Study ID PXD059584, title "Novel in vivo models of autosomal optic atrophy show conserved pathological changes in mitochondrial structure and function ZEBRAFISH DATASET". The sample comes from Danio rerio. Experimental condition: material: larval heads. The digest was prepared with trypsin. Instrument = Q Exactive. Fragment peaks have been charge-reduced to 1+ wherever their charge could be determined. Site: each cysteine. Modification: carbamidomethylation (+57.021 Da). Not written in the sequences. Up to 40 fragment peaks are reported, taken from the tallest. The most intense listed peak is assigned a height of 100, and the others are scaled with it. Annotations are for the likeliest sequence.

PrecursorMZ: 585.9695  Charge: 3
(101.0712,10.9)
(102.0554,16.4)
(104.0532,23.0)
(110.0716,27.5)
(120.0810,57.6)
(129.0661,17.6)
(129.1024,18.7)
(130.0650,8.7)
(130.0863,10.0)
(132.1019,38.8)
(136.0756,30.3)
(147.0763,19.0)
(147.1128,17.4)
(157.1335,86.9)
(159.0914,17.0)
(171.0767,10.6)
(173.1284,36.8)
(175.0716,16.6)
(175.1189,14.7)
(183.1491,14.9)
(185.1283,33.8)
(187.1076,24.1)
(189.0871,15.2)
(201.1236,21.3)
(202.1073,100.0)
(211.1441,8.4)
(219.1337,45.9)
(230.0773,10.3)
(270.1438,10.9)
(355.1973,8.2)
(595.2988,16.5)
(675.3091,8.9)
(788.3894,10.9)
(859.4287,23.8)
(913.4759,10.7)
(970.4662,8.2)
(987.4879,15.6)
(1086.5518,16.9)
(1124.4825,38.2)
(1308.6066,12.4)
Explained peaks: 147.1128 is y1, 675.3091 is y5, 788.3894 is y6, 859.4287 is y7, 987.4879 is y8, 1086.5518 is y9, 175.0716 is b2, 129.1024 is y1-H2O, 130.0863 is y1-NH3, 970.4662 is y8-NH3, 270.1438 is b3-H2O, 147.0763 is a2, 101.0712 is immonium Q, 102.0554 is immonium E, 110.0716 is immonium H, 120.0810 is immonium F
Candidates, best first:
- SSLDGPIVQAIEDFHK	90%
Formula: C78H122N20O26 | Calculated monoisotopic mass: 1754.8839 Da | Intensity explained: 31% | Bond coverage: 7 of 15 | From protein: Cytoplasmic FMR1-interacting protein 2 isoform X1 (cyfip2, A0AC58H592) | Organism: Danio rerio | Measured neutral mass: 1754.887 Da | Order not fixed by the main ion series: L3-I7, E12-H15